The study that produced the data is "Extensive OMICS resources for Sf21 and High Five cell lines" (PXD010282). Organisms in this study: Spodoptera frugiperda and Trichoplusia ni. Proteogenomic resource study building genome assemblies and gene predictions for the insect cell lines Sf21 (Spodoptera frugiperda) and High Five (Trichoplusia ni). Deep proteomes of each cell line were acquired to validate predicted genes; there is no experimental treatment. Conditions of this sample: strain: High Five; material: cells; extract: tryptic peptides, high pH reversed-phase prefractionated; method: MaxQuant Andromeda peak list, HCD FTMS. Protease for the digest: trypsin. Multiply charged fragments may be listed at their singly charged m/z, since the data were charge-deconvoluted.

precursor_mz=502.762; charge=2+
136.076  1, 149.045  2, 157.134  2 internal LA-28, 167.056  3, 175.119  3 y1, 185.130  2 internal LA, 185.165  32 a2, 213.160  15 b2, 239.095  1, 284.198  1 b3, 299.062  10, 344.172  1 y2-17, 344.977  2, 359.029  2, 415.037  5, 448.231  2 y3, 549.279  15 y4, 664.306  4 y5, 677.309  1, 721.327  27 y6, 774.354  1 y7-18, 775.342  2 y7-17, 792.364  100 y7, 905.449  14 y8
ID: VLAGDTSWR
Probability correct: 99%
Not ruled out: nothing close
Modifications: none
Matched intensity: 89%
Bonds covered: 7 of 8
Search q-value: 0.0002
Protein match: Protein phosphatase PP2A regulatory subunit A (LOC113494680, A0A7E5VKT5)
Position in protein: 252-260
Taxon: Trichoplusia ni
Measured neutral mass: 1003.509 Da